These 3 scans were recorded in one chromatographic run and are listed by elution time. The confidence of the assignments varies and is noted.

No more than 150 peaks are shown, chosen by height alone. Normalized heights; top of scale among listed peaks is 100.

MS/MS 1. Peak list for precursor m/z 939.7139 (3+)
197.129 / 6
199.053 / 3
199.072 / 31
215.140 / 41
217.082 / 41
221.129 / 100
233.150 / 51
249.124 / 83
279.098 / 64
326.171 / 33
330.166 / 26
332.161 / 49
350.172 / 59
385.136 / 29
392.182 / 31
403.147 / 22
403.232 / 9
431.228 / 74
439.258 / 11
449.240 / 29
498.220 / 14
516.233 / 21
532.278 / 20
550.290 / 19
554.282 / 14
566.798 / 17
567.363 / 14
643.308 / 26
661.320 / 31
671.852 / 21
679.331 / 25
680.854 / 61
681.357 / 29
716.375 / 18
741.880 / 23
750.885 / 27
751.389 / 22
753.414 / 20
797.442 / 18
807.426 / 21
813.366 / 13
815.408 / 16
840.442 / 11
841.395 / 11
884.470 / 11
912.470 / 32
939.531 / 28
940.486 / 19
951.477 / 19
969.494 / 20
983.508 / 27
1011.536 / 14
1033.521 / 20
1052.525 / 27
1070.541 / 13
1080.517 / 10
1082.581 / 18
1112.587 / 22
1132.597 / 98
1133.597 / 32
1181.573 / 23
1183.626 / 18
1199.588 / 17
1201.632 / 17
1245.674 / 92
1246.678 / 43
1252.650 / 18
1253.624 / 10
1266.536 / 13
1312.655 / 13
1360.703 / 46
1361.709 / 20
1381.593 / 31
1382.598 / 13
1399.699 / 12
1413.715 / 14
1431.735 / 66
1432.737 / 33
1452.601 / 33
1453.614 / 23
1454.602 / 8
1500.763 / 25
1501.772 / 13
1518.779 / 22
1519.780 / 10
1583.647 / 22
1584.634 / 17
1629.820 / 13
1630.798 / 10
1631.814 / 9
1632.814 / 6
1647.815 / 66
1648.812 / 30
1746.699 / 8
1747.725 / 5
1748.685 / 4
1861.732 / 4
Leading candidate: YDLYGTDENYMADENDEFSNFHK
Chance of being right: 0.90
Alternatives: nothing close
Fragment ions:
m/z 1266.536: y10
m/z 1452.601: y12
m/z 1583.647: y13
m/z 1746.699: y14
m/z 279.098: b2
m/z 392.182: b3
m/z 1453.614: y12 isotope

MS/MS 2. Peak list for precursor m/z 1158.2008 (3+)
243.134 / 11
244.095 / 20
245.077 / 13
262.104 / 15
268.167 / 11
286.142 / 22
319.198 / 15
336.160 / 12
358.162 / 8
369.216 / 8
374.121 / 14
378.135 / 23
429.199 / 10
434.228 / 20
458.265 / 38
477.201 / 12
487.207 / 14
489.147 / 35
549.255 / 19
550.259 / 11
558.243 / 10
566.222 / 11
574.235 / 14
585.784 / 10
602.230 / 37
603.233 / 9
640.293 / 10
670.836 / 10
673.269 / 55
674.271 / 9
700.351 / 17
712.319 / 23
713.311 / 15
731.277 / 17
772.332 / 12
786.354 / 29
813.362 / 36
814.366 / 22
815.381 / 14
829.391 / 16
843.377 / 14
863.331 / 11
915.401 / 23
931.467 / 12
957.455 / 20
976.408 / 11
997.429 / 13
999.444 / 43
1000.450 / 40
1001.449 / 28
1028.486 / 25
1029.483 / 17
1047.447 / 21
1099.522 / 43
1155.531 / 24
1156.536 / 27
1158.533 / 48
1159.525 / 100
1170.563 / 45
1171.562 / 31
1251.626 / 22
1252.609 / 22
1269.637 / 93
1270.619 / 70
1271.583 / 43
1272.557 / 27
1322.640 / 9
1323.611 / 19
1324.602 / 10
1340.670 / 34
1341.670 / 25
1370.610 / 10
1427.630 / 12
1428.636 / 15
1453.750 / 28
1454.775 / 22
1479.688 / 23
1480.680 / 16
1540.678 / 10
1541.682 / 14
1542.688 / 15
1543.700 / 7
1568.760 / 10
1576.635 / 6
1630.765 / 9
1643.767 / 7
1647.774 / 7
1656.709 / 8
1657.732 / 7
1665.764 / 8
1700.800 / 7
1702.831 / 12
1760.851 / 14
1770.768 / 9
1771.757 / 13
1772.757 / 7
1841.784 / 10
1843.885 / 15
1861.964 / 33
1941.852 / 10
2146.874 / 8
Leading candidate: no confident match

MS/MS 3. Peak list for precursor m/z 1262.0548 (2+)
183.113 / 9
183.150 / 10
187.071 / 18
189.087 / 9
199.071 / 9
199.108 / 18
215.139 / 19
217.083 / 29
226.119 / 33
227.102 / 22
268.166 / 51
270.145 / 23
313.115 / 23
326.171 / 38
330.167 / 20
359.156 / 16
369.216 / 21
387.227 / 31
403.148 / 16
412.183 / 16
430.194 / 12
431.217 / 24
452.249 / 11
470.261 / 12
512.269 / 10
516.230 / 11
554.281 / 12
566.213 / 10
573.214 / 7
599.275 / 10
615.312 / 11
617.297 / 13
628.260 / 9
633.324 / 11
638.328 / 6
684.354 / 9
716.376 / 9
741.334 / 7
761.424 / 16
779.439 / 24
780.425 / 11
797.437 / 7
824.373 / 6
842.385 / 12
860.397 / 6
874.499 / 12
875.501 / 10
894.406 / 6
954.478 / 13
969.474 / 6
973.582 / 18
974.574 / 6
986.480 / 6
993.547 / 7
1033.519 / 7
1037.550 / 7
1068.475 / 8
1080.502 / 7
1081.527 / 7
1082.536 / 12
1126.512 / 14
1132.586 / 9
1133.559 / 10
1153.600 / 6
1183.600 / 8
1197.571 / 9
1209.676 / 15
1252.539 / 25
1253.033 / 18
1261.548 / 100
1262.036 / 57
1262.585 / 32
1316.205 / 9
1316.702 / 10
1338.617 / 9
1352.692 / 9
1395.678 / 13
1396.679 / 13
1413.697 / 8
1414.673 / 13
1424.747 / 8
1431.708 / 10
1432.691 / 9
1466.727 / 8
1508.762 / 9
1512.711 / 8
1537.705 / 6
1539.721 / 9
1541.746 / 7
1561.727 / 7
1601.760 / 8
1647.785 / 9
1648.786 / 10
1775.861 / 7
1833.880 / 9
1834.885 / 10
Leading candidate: not identified

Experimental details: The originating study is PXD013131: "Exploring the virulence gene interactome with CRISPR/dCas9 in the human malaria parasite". The material is from Plasmodium falciparum 3D7. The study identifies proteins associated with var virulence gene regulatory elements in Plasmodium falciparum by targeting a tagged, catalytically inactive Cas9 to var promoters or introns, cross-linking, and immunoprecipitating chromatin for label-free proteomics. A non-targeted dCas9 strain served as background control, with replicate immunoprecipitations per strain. The sample: strain: 3D7. The peptides result from digestion with trypsin. The instrument was Q Exactive HF-X, and the fragmentation method was HCD.